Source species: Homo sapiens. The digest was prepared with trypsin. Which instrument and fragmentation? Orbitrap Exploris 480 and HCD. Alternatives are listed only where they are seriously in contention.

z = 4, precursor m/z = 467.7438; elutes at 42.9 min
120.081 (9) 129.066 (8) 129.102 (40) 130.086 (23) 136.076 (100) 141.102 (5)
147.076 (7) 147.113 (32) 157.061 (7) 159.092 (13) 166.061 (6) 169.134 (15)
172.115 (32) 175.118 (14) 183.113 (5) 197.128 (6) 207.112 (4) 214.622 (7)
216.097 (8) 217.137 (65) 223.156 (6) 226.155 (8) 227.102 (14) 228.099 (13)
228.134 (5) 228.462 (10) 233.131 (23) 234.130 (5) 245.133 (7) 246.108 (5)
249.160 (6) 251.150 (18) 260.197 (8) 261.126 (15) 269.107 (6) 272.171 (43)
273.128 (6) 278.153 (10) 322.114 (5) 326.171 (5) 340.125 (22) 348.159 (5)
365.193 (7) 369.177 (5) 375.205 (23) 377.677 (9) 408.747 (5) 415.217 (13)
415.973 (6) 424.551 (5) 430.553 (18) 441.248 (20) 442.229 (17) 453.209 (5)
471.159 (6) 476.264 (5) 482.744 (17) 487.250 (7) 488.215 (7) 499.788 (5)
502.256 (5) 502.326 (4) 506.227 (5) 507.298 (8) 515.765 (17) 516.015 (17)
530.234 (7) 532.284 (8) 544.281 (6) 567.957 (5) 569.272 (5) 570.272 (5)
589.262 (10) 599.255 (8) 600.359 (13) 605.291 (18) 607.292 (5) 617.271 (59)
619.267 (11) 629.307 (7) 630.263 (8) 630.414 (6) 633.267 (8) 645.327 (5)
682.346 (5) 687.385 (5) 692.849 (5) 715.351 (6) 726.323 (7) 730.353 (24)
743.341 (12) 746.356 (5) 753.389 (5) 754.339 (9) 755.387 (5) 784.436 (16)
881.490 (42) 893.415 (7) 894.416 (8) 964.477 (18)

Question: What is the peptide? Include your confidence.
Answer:
#1 MLNTNYHLPPSPKPMK (99%)

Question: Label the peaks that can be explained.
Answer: immonium Y = 136.08, a2 = 217.14, y8 = 881.49, y1-H2O = 129.10, y1 = 147.11, y3 = 375.21, y1-NH3 = 130.09, y8^2 = 441.25, y7 = 784.44, y2-NH3 = 261.13, y5 = 600.36, y2 = 278.15, b2 = 245.13, y6 = 687.39
Probable second peptide in the scan: M[+15.9949]LSSAYISDHMK/3 at m/z 466.88, with b3 = 348.16, b5 = 506.23, y5 = 617.27, y6 = 730.35, y7 = 893.42